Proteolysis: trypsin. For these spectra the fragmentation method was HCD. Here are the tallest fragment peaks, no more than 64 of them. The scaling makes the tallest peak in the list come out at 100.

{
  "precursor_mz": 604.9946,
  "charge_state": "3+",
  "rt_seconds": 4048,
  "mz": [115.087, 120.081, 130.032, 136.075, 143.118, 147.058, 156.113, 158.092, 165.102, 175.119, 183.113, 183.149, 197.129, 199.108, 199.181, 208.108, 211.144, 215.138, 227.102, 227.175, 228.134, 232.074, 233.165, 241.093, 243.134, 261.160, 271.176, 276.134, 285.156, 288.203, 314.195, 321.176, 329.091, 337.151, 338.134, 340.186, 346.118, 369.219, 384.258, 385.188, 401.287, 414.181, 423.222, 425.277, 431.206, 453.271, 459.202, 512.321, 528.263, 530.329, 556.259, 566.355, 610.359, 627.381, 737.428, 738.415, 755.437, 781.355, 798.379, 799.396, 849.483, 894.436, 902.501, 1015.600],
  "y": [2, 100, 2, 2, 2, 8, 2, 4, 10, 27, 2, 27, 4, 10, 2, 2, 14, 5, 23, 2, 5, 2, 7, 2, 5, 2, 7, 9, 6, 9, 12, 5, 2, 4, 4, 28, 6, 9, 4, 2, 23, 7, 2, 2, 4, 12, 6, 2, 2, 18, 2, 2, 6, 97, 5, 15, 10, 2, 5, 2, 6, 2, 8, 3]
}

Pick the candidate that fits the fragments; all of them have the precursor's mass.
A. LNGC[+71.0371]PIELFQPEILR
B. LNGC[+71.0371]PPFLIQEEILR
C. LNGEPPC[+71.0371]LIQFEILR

The answer is A. Match counts for b and y ions: 14 for A, 8 for B and 6 for C.

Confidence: fairly confident
Marked peaks:
imm F 120.08
y5 627.38
int. PIE 340.19
int. PI-CO 183.15
y1 175.12
int. PE 227.10
y3 401.29
y4 530.33
y6-NH3 738.42
int. PI 211.14
y5^2 314.20
int. PIEL 453.27
y6 755.44
int. PE-CO 199.11
y6-H2O^2 369.22
y2 288.20
int. FQ 276.13
y7 902.50
y2-NH3 271.18
int. LF-CO 233.17
b4 459.20
int. NGC[+71.0371] 346.12
b3 285.16
y5-NH3 610.36
int. IE-CO 215.14
int. IE 243.13
y6-H2O 737.43
b2 228.13
b7 798.38
y1-NH3 158.09
a4 431.21
y3-NH3 384.26
y8 1015.60
int. IL-CO 199.18
int. C[+71.0371]PI 385.19
b7-NH3 781.36
y4-H2O 512.32
int. IL 227.18
b8-NH3 894.44
int. LF 261.16
int. GC[+71.0371] 232.07
a5 528.26
b5 556.26